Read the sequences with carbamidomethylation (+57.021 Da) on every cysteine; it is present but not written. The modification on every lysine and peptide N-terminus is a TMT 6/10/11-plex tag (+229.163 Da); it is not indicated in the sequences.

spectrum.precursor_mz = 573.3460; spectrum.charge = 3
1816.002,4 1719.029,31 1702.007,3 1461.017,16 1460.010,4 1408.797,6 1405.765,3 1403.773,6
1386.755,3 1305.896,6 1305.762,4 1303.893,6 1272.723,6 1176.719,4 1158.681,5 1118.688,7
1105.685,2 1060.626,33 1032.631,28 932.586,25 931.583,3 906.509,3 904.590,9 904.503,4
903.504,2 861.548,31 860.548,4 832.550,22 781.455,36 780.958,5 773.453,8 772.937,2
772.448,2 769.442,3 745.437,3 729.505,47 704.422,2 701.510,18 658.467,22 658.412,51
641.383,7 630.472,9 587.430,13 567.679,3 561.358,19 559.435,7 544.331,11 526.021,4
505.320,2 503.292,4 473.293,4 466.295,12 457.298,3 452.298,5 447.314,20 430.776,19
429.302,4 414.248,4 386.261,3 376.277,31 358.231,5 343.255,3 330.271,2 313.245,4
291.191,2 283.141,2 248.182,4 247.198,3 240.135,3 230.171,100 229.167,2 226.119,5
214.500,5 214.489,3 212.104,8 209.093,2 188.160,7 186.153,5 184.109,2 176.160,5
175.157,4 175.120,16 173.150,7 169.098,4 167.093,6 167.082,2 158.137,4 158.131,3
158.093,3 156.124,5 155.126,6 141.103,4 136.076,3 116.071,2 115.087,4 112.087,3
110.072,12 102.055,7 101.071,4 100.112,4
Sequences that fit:
  KAAMAEPNAK - 0.99
Molecular formula: C67[13C]12H135N16[15N]3O20S
Theoretical neutral mass: 1717.0165 Da
Precursor error: -0.2 ppm
Matched intensity: 53%
Bonds covered: 9 of 9
From protein: Squalene monooxygenase (SQLE, Q14534)
Position in protein: 235-244
Species: Homo sapiens
Measured neutral mass: 1717.016 Da
Ion assignments:
  102.055 E immonium
  230.171 cleaved tag
  283.141 internal PNA
  376.277 y1
  429.302 y2-H2O
  430.776 b4++
  447.314 y2
  466.295 b5++
  544.331 y3-NH3
  559.435 a1
  561.358 y3
  587.430 b1
  630.472 a2
  641.383 y4-NH3
  658.412 y4
  658.467 b2
  701.510 a3
  729.505 b3
  769.442 y5-H2O
  832.550 a4
  860.548 b4
  931.583 b5
  1032.631 a6
  1060.626 b6

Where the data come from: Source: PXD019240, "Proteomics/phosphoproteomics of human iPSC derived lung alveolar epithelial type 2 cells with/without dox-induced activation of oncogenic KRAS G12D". The sample derives from Homo sapiens. Recorded for this sample: strain: iPSC line with NKX2-1 GFP and SFTPC tdTomato reporters; material: iPSC-derived alveolar epithelial type 2 cells; genotype: doxycycline-inducible KRAS G12D in AAVS1; extract: whole proteome; tmt mix: doxycycline vs vehicle. The proteins underwent trypsin digestion. MS used: Q Exactive HF-X. Fragment m/z values are singly charged equivalents where a charge could be assigned, and as recorded otherwise.